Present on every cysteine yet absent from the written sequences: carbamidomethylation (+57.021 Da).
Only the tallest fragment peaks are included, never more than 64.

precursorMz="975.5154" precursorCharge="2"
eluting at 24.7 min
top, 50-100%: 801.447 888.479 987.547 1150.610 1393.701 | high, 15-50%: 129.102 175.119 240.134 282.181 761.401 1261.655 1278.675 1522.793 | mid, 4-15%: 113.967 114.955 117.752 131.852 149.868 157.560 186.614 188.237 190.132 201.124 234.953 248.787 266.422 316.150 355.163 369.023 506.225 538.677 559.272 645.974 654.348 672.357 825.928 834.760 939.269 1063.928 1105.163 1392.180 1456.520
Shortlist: {"LSVEKDQYVSPETVTVR": 0.99}
Elemental formula: C85H140N22O30; Theoretical neutral mass: 1949.0106 Da; Precursor error: +2.9 ppm; Intensity explained: 65%; Bond coverage: 10 of 16; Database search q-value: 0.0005; Neutral mass: 1949.016 Da
Labelled peaks:
888.479 y8
1393.701 y12
987.547 y9
1150.610 y10
801.447 y7
1278.675 y11
282.181 b3-H2O
175.119 y1
761.401 y13 2+
1261.655 y11-NH3
506.225 int. DQYV
654.348 b6-H2O
201.124 b2
316.150 int. SVE
825.928 y14 2+
672.357 b6

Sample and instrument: Protease for the digest: trypsin. Instrument of acquisition: Q Exactive.